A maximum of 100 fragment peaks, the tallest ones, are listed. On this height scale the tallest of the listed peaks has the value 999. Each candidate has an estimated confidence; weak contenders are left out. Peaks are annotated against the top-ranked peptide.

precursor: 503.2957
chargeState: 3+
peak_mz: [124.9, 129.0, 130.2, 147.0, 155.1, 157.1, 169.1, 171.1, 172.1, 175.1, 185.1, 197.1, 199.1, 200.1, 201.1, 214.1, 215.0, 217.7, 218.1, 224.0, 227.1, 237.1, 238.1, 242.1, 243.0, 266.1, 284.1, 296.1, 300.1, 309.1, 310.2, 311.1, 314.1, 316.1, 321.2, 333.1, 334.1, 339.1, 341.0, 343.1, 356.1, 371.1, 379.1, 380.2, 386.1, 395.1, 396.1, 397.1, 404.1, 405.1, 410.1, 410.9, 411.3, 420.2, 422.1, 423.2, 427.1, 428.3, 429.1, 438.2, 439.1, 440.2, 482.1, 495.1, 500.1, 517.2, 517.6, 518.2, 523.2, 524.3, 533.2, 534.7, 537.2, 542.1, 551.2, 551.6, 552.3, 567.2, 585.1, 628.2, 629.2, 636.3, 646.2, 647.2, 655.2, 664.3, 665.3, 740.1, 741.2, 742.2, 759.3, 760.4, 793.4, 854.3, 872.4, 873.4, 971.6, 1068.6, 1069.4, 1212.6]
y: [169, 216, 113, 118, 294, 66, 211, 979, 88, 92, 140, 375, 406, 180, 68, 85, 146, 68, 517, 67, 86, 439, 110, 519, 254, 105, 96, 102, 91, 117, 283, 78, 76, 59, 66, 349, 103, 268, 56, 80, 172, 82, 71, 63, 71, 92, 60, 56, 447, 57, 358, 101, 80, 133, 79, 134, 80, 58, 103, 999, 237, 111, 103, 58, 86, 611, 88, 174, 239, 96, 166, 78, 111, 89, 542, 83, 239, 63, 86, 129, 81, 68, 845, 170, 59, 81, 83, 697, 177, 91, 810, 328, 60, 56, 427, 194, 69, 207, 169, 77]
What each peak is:
- y1-H2O+, 129.0
- y1+, 147.0
- a2+, 171.1
- b2+, 199.1
- y2+, 218.1
- b3+, 296.1
- y3-NH3+, 316.1
- y3+, 333.1
- y4-H2O+, 386.1
- y4+, 404.1
- y4+ isotope, 405.1
- b5-H2O+, 422.1
- y5+, 517.2
- y10++, 534.7
- b6+, 537.2
- y6-H2O+, 628.2
- b7+, 636.3
- y6+, 646.2
- y6+ isotope, 647.2
- y13++, 655.2
- y7+, 759.3
- y7+ isotope, 760.4
- y8+, 872.4
- y8+ isotope, 873.4
- y9+, 971.6
- y10+, 1068.6
- y10+ isotope, 1069.4
- y12+, 1212.6
Peptide matches:
1. VVPGSPVIIELADAK (0.99)
Modified residues: none
Molecular formula: C69H118N16O21
Precursor mass error: -0.3 ppm
Intensity explained: 40%
Bond coverage: 12 of 14
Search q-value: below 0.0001
From protein: Dihydrolipoyl dehydrogenase (Tery_3171, Q10ZM5)
Residues: 245-259
Neutral mass: 1506.865 Da
Residues the ladder does not order: G4-S5

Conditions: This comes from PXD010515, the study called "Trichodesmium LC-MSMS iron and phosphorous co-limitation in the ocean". The biological material was derived from Trichodesmium erythraeum IMS101. Conditions of this sample: strain: IMS101. The digestion used trypsin. The spectra were recorded on Orbitrap Fusion. Expect fragment mass errors of up to 0.5 m/z.